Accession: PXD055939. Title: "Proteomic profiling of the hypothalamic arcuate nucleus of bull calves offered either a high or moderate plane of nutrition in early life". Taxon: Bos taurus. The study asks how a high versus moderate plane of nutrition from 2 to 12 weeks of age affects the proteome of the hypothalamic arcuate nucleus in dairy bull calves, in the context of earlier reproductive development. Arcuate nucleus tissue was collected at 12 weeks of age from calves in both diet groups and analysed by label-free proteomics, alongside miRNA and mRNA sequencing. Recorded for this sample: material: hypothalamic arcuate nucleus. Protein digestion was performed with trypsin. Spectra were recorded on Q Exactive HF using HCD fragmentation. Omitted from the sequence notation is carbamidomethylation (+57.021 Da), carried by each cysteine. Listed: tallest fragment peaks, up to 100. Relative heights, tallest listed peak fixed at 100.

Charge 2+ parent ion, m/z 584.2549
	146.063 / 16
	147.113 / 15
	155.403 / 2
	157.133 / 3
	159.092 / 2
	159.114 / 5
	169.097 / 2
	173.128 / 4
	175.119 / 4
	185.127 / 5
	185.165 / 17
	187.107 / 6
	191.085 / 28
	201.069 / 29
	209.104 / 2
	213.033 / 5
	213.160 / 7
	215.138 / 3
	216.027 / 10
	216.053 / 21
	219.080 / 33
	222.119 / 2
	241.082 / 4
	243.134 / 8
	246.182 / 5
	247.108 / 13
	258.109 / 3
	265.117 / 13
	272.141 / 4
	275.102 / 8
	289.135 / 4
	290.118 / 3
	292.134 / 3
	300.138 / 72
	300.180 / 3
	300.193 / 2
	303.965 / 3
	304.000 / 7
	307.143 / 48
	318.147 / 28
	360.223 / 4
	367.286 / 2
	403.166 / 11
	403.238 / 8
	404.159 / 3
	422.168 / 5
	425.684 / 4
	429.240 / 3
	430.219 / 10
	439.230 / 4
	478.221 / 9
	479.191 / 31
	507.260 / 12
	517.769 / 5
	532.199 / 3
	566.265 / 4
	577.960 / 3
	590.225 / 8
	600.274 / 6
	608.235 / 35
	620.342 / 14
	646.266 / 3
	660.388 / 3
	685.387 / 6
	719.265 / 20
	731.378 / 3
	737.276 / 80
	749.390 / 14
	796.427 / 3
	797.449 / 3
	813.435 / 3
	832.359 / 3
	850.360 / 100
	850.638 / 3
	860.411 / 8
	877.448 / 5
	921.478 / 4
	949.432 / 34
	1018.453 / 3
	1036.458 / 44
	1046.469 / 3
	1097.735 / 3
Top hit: MSVIEEGDCK
Conf.: 99%
Competing matches: none in contention
Formula: C46H78N12O19S2
Monoisotopic mass: 1166.4948 Da
Error: +0.4 ppm
Intensity explained: 69%
Bond coverage: 9 of 9
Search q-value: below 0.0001
Order taken from the database: none
What each peak is: 147.11 -> y1 | 159.11 -> internal SV-CO | 169.10 -> internal SV-H2O | 185.17 -> internal VI-CO | 187.11 -> internal SV | 191.09 -> a2 | 201.07 -> b2-H2O | 213.16 -> internal VI | 215.14 -> internal IE-CO | 219.08 -> b2 | 243.13 -> internal IE | 289.14 -> y2-H2O | 290.12 -> y2-NH3 | 300.14 -> b3-H2O | 300.19 -> internal SVI | 307.14 -> y2 | 318.15 -> b3 | 404.16 -> y3-H2O | 422.17 -> y3 | 425.68 -> y7(2+) | 479.19 -> y4 | 590.23 -> y5-H2O | 608.24 -> y5 | 719.27 -> y6-H2O | 737.28 -> y6 | 850.36 -> y7 | 949.43 -> y8 | 1018.45 -> y9-H2O | 1036.46 -> y9